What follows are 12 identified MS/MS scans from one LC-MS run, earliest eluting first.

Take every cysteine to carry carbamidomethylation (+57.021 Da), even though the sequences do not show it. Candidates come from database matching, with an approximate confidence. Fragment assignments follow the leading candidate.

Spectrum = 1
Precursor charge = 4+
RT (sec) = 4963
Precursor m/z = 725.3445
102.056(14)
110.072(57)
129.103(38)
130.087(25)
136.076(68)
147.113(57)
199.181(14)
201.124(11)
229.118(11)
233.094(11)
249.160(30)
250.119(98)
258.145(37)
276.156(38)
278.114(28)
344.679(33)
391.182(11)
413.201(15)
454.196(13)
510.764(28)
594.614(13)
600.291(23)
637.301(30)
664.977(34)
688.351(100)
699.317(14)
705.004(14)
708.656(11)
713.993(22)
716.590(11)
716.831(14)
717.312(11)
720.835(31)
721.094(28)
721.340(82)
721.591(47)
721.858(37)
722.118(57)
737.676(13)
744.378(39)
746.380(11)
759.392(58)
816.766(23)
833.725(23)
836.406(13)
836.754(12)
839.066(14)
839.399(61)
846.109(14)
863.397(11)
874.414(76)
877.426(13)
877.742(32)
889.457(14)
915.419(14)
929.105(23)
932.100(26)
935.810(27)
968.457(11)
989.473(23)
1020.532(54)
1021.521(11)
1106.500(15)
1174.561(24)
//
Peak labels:
147.113: y1
276.156: y2
391.182: y3
688.351: y6
344.679: y6 2+
759.392: y7
989.473: y9
1174.561: y11
720.835: y13 2+
874.414: y24 3+
278.114: b2
600.291: b10 2+
594.614: b16 3+
637.301: b17 3+
713.993: b19 3+
737.676: b20 3+
129.103: y1-H2O
130.087: y1-NH3
258.145: y2-H2O
721.340: b13-NH3 2+
250.119: a2
721.094: prec-NH3 4+
201.124: internal VT
229.118: internal ID
413.201: internal PSID
102.056: E immonium
110.072: H immonium
136.076: Y immonium
Top hit: NYDAIRVTHETSAHEGQTEAPSIDEK
Confidence in the match: very likely, 90%
Explained intensity: 57%
Cleavages seen: 11 of 25
Observed mass: 2897.349 Da

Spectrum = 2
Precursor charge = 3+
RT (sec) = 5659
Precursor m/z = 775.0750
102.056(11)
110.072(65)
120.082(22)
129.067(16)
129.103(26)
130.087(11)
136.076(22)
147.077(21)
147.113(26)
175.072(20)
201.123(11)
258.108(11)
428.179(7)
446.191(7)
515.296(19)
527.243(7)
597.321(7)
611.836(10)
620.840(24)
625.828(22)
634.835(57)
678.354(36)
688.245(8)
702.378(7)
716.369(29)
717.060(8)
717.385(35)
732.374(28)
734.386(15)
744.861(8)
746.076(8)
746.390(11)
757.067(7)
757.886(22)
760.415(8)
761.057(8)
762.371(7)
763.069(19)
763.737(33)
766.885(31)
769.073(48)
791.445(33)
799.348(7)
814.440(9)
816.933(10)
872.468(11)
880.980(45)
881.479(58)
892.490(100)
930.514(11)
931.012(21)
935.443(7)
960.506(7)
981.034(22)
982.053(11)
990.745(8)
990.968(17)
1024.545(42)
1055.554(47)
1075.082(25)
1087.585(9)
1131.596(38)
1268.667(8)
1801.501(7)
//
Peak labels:
147.113: y1
515.296: y4
678.354: y5
791.445: y6
892.490: y7
1055.554: y8
880.980: y14 2+
930.514: y15 2+
981.034: y16 2+
1024.545: y17 2+
1075.082: y18 2+
175.072: b2
1131.596: b11
1268.667: b12
634.835: b12 2+
716.369: b13 2+
766.885: b14 2+
129.103: y1-H2O
130.087: y1-NH3
872.468: y14-NH3 2+
258.108: b3-H2O
446.191: b5-H2O
625.828: b12-H2O 2+
757.886: b14-H2O 2+
814.440: b15-H2O 2+
147.077: a2
769.073: prec-H2O 3+
201.123: internal TV
110.072: H immonium
136.076: Y immonium
881.479: y14 2+ isotope
931.012: y15 2+ isotope
Top hit: SSTSTVPRITTHYTIYPRDK
Confidence in the match: near certain, 99%
Explained intensity: 71%
Cleavages seen: 12 of 19
Observed mass: 2322.203 Da

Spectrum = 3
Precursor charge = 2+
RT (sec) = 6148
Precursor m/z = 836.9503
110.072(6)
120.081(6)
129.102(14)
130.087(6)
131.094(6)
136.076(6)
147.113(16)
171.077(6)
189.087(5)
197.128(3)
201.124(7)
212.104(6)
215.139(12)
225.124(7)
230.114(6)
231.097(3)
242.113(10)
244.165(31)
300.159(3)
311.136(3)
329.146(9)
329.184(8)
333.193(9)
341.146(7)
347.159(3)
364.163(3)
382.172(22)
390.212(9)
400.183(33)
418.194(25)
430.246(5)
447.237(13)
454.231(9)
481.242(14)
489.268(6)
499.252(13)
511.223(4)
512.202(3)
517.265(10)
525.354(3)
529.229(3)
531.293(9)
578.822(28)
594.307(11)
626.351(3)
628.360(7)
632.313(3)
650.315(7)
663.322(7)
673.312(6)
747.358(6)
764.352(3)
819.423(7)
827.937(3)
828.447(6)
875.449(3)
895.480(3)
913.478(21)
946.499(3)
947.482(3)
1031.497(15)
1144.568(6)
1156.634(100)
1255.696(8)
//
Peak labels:
147.113: y1
244.165: y2
430.246: y3
531.293: y4
747.358: y6
946.499: y8
1156.634: y10
578.822: y10 2+
1255.696: y11
628.360: y11 2+
189.087: b2
347.159: b4
418.194: b5
517.265: b6
129.102: y1-H2O
130.087: y1-NH3
171.077: b2-H2O
242.113: b3-H2O
329.146: b4-H2O
400.183: b5-H2O
499.252: b6-H2O
489.268: a6
827.937: prec-H2O 2+
828.447: prec-NH3 2+
197.128: internal VP
212.104: internal ASA-H2O
230.114: internal ASA
329.184: internal ASAV
626.351: internal PLAKTD
Top hit: STASAVPLAKTDTWPK
Confidence in the match: near certain, 99%
Explained intensity: 61%
Cleavages seen: 10 of 15
Observed mass: 1671.886 Da

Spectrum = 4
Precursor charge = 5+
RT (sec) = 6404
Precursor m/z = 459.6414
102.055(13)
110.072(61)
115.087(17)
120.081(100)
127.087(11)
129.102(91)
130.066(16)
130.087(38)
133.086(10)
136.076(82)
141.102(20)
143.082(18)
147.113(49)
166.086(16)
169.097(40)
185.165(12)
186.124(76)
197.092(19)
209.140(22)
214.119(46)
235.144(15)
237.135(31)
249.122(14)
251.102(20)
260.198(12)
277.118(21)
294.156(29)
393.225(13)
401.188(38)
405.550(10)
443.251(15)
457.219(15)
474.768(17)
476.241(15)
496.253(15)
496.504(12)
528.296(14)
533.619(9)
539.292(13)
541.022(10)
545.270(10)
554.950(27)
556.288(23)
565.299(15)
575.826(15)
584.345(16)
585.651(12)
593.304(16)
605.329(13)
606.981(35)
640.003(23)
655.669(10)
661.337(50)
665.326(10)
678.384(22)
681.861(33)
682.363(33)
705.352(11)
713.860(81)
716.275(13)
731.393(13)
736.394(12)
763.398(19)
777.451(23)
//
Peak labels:
147.113: y1
260.198: y2
565.299: y5
474.768: y9 2+
539.292: y10 2+
405.550: y11 3+
665.326: y12 2+
713.860: y13 2+
763.398: y14 2+
554.950: y15 3+
606.981: y17 3+
661.337: y18 3+
214.119: b2
129.102: y1-H2O
130.087: y1-NH3
681.861: y13-CH4SO 2+
705.352: y13-NH3 2+
731.393: y14-CH4SO 2+
197.092: b2-NH3
186.124: a2
209.140: internal VH-CO
237.135: internal VH
294.156: internal GVH
393.225: internal GVHV
457.219: internal YGVH
102.055: E immonium
110.072: H immonium
136.076: Y immonium
682.363: y13-CH4SO 2+ isotope
Top hit: VNVYGVHVPDHEGRIGM[Oxidation]ASIK
Confidence in the match: near certain, 99%
Explained intensity: 59%
Cleavages seen: 13 of 20
Observed mass: 2293.171 Da

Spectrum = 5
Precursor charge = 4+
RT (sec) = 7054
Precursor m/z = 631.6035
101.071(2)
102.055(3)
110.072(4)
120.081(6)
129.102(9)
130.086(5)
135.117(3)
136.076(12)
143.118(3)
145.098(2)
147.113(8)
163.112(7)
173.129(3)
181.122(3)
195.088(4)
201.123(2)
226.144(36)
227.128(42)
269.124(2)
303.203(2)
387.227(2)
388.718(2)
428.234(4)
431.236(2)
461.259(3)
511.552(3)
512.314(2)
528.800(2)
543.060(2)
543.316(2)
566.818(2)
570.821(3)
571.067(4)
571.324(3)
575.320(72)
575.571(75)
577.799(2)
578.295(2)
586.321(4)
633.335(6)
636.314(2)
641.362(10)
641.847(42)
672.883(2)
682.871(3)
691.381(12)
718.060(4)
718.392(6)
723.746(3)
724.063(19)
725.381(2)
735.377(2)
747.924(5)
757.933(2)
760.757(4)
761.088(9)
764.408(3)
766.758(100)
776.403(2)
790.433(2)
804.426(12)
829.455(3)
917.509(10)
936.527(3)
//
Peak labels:
147.113: y1
528.800: y10 2+
641.847: y12 2+
428.234: y12 3+
691.381: y13 2+
461.259: y13 3+
747.924: y14 2+
829.455: y15 2+
723.746: y19 3+
543.060: y19 4+
766.758: y20 3+
575.320: y20 4+
129.102: y1-H2O
130.086: y1-NH3
387.227: y4-NH3
633.335: y12-NH3 2+
682.871: y13-NH3 2+
102.055: E immonium
136.076: Y immonium
543.316: y19 4+ isotope
575.571: y20 4+ isotope
Top hit: PKERIIEYLVPERGPERGLGSK
Confidence in the match: very likely, 90%
Explained intensity: 61%
Cleavages seen: 8 of 21
Observed mass: 2522.385 Da

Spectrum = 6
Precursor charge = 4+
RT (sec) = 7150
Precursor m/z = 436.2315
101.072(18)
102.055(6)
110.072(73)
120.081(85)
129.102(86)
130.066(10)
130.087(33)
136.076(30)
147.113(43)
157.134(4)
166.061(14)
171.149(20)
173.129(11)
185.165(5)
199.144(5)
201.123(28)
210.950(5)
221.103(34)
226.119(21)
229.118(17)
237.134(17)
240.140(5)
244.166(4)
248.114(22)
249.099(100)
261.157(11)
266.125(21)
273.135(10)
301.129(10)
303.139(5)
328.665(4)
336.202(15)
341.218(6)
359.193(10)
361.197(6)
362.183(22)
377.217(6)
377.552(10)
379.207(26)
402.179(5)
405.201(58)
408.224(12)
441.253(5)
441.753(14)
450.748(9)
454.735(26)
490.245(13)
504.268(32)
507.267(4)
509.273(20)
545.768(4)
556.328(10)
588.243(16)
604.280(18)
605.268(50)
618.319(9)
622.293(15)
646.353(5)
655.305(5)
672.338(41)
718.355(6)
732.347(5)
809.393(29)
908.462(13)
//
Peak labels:
147.113: y1
261.157: y2
408.224: y3
509.273: y4
672.338: y5
809.393: y6
405.201: y6 2+
908.462: y7
454.735: y7 2+
504.268: y8 2+
618.319: y10 2+
266.125: b2
379.207: b3
507.267: b4
622.293: b5
129.102: y1-H2O
130.087: y1-NH3
655.305: y5-NH3
248.114: b2-H2O
249.099: b2-NH3
361.197: b3-H2O
362.183: b3-NH3
490.245: b4-NH3
604.280: b5-H2O
605.268: b5-NH3
303.139: b5-NH3 2+
718.355: b6-NH3
101.072: a1
171.149: internal VV-CO
199.144: internal VV
201.123: internal DI-CO
229.118: internal DI
237.134: internal VH
273.135: internal HY-CO
301.129: internal HY
336.202: internal VVH
402.179: internal HYT
110.072: H immonium
120.081: F immonium
136.076: Y immonium
Top hit: QHIQDIVVHYTFNK
Confidence in the match: near certain, 99%
Explained intensity: 83%
Cleavages seen: 12 of 13
Observed mass: 1740.897 Da

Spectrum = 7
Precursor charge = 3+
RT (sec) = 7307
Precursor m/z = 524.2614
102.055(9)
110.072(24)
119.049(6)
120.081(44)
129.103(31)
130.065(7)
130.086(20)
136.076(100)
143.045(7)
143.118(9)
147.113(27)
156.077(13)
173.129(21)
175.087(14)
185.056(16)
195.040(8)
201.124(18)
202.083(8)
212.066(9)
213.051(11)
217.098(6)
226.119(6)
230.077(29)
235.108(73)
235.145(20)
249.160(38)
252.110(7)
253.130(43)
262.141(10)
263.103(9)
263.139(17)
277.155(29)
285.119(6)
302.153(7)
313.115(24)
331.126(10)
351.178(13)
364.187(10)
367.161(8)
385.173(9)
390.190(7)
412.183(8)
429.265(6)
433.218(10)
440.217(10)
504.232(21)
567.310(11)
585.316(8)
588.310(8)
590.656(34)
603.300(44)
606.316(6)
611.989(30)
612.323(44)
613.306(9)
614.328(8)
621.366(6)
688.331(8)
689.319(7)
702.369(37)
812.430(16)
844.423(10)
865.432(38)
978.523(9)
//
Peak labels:
156.077: y1
253.130: y2
390.190: y3
504.232: y4
603.300: y5
302.153: y5 2+
702.369: y6
865.432: y7
433.218: y7 2+
978.523: y8
230.077: b2
331.126: b3
212.066: b2-H2O
213.051: b2-NH3
313.115: b3-H2O
412.183: b4-H2O
688.331: b6-H2O
689.319: b6-NH3
202.083: a2
173.129: internal TV-CO
201.124: internal TV
235.145: internal VY-CO
249.160: internal YL-CO
252.110: internal NH
263.139: internal VY
277.155: internal YL
351.178: internal VNH
364.187: internal TVY
440.217: internal YLY
110.072: H immonium
136.076: Y immonium
Top hit: DNTVYLYVVNHPH
Confidence in the match: near certain, 99%
Explained intensity: 55%
Cleavages seen: 10 of 12
Observed mass: 1569.762 Da

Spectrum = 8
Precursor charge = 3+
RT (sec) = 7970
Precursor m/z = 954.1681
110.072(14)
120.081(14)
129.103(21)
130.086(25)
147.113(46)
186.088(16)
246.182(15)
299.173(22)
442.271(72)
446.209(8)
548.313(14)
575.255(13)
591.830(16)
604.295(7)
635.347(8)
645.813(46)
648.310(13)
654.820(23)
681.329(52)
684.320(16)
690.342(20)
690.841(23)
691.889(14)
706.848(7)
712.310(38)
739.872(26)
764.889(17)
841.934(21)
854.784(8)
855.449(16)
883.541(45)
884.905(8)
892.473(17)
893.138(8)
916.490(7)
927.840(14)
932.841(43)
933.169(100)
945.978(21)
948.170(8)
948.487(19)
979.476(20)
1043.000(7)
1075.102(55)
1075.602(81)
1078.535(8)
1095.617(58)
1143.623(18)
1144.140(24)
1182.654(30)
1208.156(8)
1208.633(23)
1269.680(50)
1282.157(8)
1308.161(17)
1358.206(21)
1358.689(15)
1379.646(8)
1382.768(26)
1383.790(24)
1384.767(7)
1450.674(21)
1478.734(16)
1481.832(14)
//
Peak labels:
147.113: y1
246.182: y2
883.541: y8
442.271: y8 2+
1095.617: y10
548.313: y10 2+
1182.654: y11
591.830: y11 2+
1269.680: y12
635.347: y12 2+
1382.768: y13
691.889: y13 2+
1481.832: y14
1075.102: y21 2+
1143.623: y22 2+
1208.156: y23 2+
854.784: y24 3+
892.473: y25 3+
186.088: b2
299.173: b3
446.209: b4
575.255: b5
712.310: b6
979.476: b9
1078.535: b10
604.295: b11 2+
654.820: b12 2+
1379.646: b13
690.342: b13 2+
1478.734: b14
739.872: b14 2+
1308.161: b25 2+
129.103: y1-H2O
130.086: y1-NH3
648.310: b6-CH4SO
645.813: b12-H2O 2+
681.329: b13-H2O 2+
684.320: a6
932.841: prec-CH4SO 3+
948.170: prec-H2O 3+
948.487: prec-NH3 3+
110.072: H immonium
690.841: b13 2+ isotope
933.169: prec-CH4SO 3+ isotope
1075.602: y21 2+ isotope
Top hit: NALM[Oxidation]EHPAVVETAVISSPDPVRGEVVK
Confidence in the match: near certain, 99%
Explained intensity: 81%
Cleavages seen: 17 of 26
Observed mass: 2859.482 Da

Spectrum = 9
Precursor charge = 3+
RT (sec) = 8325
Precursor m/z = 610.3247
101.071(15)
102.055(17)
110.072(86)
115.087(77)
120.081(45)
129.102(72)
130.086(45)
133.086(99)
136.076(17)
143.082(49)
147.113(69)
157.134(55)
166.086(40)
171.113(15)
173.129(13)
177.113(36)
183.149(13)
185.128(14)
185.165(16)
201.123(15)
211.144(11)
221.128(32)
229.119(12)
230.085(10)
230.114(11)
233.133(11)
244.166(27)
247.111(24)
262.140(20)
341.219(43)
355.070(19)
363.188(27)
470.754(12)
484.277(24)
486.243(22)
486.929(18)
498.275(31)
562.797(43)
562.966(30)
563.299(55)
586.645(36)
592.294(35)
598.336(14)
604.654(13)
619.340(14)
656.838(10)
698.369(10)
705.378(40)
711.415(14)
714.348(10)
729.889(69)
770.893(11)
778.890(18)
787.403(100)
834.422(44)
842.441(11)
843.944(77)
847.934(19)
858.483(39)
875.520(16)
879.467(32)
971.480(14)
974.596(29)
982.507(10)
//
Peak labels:
147.113: y1
262.140: y2
363.188: y3
592.294: y5
705.378: y6
834.422: y7
971.480: y8
486.243: y8 2+
729.889: y12 2+
787.403: y13 2+
843.944: y14 2+
562.966: y14 3+
879.467: y15 2+
586.645: y15 3+
143.082: b2
598.336: b6
711.415: b7
858.483: b8
498.275: b9 2+
562.797: b10 2+
619.340: b11 2+
129.102: y1-H2O
130.086: y1-NH3
778.890: y13-NH3 2+
115.087: a2
604.654: prec-NH3 3+
157.134: internal AI-CO
185.128: internal AI
201.123: internal ID-CO
229.119: internal ID
230.114: internal TQ
101.071: Q immonium
102.055: E immonium
110.072: H immonium
120.081: F immonium
563.299: y14 3+ isotope
Top hit: AAIDARIFHELTQTDK
Confidence in the match: near certain, 99%
Explained intensity: 69%
Cleavages seen: 13 of 15
Observed mass: 1827.952 Da

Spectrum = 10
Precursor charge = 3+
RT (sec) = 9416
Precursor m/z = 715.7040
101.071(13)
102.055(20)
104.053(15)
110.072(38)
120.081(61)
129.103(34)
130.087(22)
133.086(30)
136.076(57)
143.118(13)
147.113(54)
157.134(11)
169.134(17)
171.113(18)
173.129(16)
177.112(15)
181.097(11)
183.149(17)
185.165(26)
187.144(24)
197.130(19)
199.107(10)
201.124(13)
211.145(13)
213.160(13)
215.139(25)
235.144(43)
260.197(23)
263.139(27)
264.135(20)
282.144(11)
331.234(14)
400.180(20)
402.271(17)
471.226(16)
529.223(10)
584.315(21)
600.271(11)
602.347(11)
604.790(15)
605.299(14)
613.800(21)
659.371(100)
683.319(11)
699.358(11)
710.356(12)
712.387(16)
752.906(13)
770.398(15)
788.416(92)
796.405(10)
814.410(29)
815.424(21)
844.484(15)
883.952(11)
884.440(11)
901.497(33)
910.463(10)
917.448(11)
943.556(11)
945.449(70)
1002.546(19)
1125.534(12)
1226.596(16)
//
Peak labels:
147.113: y1
260.197: y2
331.234: y3
402.271: y4
602.347: y6
659.371: y7
788.416: y8
901.497: y9
1002.546: y10
263.139: b2
584.315: b5
814.410: b7
945.449: b8
129.103: y1-H2O
130.087: y1-NH3
770.398: y8-H2O
796.405: b7-H2O
1125.534: b10-H2O
1226.596: b11-H2O
613.800: b11-H2O 2+
235.144: a2
171.113: internal PT-CO
181.097: internal PT-H2O
185.165: internal VL-CO
187.144: internal TL-CO
197.130: internal TL-H2O
199.107: internal PT
213.160: internal VL
215.139: internal TL
102.055: E immonium
104.053: M immonium
110.072: H immonium
136.076: Y immonium
Top hit: YVLAHTEMPTTLEGAEAAIK
Confidence in the match: near certain, 99%
Explained intensity: 66%
Cleavages seen: 13 of 19
Observed mass: 2144.090 Da

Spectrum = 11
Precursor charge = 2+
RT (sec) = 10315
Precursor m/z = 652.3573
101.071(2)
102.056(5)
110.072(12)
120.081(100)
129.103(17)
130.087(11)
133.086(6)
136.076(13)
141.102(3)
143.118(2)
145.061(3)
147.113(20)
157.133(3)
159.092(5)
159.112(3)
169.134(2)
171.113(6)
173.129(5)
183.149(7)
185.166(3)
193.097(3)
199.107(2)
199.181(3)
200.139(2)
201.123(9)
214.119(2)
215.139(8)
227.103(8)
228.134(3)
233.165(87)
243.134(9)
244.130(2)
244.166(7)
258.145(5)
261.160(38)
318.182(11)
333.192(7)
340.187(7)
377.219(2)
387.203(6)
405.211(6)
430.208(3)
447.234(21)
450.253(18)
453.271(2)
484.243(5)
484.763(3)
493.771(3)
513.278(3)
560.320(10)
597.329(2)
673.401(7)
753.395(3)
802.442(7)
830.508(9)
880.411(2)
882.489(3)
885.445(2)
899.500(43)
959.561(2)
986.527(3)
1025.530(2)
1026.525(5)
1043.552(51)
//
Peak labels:
147.113: y1
333.192: y2
447.234: y3
560.320: y4
673.401: y5
802.442: y6
899.500: y7
450.253: y7 2+
986.527: y8
493.771: y8 2+
1043.552: y9
261.160: b2
318.182: b3
405.211: b4
129.103: y1-H2O
130.087: y1-NH3
430.208: y3-NH3
484.763: y8-H2O 2+
1025.530: y9-H2O
1026.525: y9-NH3
513.278: y9-H2O 2+
387.203: b4-H2O
233.165: a2
377.219: a4
143.118: internal LG-CO
145.061: internal GS
171.113: internal LG
199.107: internal PE-CO
200.139: internal IN-CO
215.139: internal EL-CO
227.103: internal PE
228.134: internal IN
243.134: internal EL
258.145: internal LGS
340.187: internal PEL
453.271: internal PELI
753.395: internal PELINW
102.056: E immonium
120.081: F immonium
159.092: W immonium
Top hit: FLGSPELINWK
Confidence in the match: near certain, 99%
Explained intensity: 83%
Cleavages seen: 9 of 10
Observed mass: 1302.700 Da

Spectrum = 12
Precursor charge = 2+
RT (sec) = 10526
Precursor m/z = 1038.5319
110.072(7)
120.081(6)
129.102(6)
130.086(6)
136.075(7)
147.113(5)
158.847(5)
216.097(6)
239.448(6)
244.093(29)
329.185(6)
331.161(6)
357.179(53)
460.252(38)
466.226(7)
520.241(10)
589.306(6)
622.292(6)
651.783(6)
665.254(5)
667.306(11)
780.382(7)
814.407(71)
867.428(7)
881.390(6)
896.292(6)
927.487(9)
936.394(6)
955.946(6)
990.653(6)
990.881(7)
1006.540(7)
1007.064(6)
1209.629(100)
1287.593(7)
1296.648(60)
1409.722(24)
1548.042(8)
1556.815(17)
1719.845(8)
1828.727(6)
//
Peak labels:
460.252: y4
814.407: y7
927.487: y8
1209.629: y11
1296.648: y12
1409.722: y13
1556.815: y14
1719.845: y15
244.093: b2
357.179: b3
520.241: b4
667.306: b5
780.382: b6
867.428: b7
216.097: a2
329.185: a3
120.081: F immonium
136.075: Y immonium
Top hit: NELYFLSPGQLPQEPRTS
Confidence in the match: very likely, 90%
Explained intensity: 77%
Cleavages seen: 9 of 17
Observed mass: 2075.049 Da

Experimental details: The sample material stems from Homo sapiens. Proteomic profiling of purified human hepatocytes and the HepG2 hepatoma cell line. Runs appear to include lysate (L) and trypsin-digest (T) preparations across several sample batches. Experimental condition: method: Q Exactive, LC-MS/MS. The experiment used HCD for fragmentation.